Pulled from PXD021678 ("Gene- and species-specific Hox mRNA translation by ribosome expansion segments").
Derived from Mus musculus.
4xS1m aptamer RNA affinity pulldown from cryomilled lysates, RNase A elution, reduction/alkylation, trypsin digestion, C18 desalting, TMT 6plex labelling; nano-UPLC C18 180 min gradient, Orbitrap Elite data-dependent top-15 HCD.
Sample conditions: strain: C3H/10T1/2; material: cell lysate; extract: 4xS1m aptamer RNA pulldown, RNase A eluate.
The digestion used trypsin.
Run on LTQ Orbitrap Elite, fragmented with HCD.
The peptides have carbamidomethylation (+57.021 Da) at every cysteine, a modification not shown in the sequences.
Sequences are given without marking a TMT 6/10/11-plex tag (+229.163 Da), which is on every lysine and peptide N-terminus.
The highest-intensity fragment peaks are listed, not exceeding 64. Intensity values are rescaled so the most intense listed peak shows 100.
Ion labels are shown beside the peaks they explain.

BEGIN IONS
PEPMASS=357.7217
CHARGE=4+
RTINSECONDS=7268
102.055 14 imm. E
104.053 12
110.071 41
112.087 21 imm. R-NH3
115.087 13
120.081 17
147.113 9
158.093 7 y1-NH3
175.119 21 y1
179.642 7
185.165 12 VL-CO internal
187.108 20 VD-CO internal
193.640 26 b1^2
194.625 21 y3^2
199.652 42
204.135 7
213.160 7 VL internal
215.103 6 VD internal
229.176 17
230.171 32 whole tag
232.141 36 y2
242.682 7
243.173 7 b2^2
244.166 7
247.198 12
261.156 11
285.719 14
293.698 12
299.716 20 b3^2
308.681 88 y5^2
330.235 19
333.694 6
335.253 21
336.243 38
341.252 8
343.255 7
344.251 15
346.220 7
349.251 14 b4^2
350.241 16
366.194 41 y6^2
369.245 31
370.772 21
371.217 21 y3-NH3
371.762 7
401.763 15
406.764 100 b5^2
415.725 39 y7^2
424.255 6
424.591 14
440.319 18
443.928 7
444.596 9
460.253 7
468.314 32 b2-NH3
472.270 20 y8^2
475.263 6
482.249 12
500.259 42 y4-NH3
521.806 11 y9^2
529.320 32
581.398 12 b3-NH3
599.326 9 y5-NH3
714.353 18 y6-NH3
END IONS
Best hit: RVLVDVERGR (almost certain)
PTMs: only the fixed ones
Molecular formula: C58[13C]4H111N20[15N]O17
Theoretical neutral mass: 1426.8571 Da
Explained intensity: 56%
Source protein: U1 small nuclear ribonucleoprotein 70 kDa (Snrnp70, Q62376)
Protein positions: 173-182
Protein's organism: Mus musculus